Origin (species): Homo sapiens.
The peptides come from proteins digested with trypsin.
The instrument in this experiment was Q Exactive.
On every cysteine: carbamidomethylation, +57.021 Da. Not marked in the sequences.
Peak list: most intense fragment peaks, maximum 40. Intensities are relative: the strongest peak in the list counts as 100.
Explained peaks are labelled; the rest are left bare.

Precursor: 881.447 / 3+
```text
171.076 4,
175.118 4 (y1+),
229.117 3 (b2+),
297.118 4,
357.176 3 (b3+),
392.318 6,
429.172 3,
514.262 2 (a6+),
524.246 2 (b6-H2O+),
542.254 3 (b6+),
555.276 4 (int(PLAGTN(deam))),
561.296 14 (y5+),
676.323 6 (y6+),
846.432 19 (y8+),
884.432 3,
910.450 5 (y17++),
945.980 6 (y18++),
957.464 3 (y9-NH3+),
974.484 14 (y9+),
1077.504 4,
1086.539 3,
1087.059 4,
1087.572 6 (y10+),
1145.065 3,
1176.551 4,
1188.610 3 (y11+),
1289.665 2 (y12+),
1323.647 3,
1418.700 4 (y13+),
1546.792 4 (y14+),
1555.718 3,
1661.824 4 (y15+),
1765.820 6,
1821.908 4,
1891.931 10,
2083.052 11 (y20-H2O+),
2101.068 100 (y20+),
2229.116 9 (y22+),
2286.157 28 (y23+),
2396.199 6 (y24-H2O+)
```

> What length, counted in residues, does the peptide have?
The peptide is 26 residues long.

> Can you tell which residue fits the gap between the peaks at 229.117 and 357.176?
The spacing comes out at 128.059. That corresponds to glutamine (Q), residue mass 128.059.

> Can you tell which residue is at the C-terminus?
Arginine, R.

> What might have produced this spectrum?
  LDQGGAPLAGTN(deam)KETTIQGLDGLSER (0.98)

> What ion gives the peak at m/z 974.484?
That's y9+ at m/z 974.484, in other words the last 9 residues (QGLDGLSER), charge 1+.